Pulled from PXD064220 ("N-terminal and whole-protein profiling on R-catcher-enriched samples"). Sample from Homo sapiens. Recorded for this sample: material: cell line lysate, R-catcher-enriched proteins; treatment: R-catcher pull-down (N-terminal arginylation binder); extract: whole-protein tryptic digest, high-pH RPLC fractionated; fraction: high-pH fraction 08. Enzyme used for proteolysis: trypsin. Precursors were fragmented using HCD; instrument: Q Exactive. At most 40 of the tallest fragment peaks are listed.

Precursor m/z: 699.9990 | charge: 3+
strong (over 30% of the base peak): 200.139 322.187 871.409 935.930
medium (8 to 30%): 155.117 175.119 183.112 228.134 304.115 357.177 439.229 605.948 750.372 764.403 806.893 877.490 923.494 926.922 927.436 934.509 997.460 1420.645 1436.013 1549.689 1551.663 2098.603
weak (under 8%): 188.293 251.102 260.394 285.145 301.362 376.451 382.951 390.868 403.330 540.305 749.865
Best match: NLEENC[Carbamidomethyl]C[Carbamidomethyl]VRPLYIDFR, 99%
Precursor error: -1.0 ppm
Explained intensity: 57%
Cleavages seen: 8 of 15
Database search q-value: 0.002
Protein's organism: Homo sapiens
Measured neutral mass: 2096.975 Da
Residues the ladder does not order: N1-L2, C6-V8, P10-D14
Annotated peaks: y2 = 322.187, y14++ = 935.930, a2 = 200.139, y13++ = 871.409, y12++ = 806.893, y7 = 923.494, b2 = 228.134, y14-H2O++ = 926.922, y1 = 175.119, y11++ 13C = 750.372, b3 = 357.177, y11++ = 749.865, y8++ = 540.305